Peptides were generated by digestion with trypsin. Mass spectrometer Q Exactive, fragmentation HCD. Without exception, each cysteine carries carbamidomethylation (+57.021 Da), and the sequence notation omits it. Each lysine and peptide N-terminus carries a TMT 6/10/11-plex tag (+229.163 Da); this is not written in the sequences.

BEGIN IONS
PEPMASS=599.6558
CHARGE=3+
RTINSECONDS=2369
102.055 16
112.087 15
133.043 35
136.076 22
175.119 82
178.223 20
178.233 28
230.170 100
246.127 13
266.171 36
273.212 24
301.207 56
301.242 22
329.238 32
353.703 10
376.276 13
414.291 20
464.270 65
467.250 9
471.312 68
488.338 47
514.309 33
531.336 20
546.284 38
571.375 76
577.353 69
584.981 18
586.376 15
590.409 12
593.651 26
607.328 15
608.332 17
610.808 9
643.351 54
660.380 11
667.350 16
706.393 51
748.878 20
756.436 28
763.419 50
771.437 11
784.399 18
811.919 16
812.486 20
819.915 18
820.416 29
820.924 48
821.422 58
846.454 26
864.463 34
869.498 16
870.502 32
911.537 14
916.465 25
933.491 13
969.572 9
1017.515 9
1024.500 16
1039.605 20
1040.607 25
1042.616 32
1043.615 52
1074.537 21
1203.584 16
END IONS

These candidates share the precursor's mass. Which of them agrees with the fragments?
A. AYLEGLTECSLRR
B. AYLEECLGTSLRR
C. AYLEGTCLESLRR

The answer is C, AYLEGTCLESLRR.

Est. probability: 0.99
Labelled peaks: E immonium 102.055, R-NH3 immonium 112.087, C(cam) immonium 133.043, Y immonium 136.076, y1 175.119, tag ion 230.170, y4++ 266.171, a1 273.212, b1 301.207, b2 464.270, y7++ 467.250, y4-NH3 514.309, y4 531.336, y9++ 546.284, b3 577.353, prec-H2O+++ 593.651, y10++ 610.808, y5-NH3 643.351, y5 660.380, y11++ 667.350, b4 706.393, y12++ 748.878, y6-NH3 756.436, b5 763.419, b12++ 811.919, b6-H2O 846.454, b6 864.463, y7-NH3 916.465, y7 933.491, y8-NH3 1017.515, b7 1024.500, y9-NH3 1074.537, y10-NH3 1203.584